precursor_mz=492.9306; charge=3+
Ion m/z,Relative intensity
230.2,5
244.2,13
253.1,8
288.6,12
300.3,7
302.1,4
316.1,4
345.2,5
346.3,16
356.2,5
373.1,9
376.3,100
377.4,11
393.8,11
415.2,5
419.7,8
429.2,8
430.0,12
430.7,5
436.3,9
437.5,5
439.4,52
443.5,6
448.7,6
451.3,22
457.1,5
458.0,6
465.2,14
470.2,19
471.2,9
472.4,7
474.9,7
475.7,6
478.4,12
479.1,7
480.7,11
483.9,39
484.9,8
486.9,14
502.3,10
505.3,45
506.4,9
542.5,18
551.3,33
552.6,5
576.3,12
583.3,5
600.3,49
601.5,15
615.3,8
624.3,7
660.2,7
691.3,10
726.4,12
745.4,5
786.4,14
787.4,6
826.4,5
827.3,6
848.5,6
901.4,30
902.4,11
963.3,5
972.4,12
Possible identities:
- IGANMIWDAEK[TMT6plex] - secure, 99%
PTMs: a TMT 6/10/11-plex tag on K11 | Molecular formula: C63[13C]4H106N15[15N]O19S | Calculated monoisotopic mass: 1475.7645 Da | Precursor mass error: +3.7 ppm | Bond coverage: 7 of 10 | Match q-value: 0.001 | Source protein: Cysteine synthase A (cysK, P0ABK6) | Order not shown by the fragments: I1-N4
Peak identities:
b5 2+	244.2
y3 2+	288.6
y4 2+	346.3
b4	356.2
y1	376.3
y1 iso1	377.4
b7 2+	393.8
y5 2+	439.4
b8 2+	451.3
b5-NH3	470.2
y2	505.3
y2 iso1	506.4
b10-H2O 2+	542.5
b10 2+	551.3
y3	576.3
b6-NH3	583.3
b6	600.3
b6 iso1	601.5
y4	691.3
b7	786.4
b7 iso1	787.4
b8	901.4
b8 iso1	902.4
b9	972.4

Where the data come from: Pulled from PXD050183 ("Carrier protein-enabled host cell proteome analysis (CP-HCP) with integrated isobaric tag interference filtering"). Sample source (organism): Escherichia coli. Recorded for this sample: strain: DH5-alpha; material: cell lysate digest; medium: LB broth. The protein sample was treated with trypsin for digestion. Acquired on Orbitrap Fusion with CID. The fragment scans are low resolution (about ±0.5 m/z).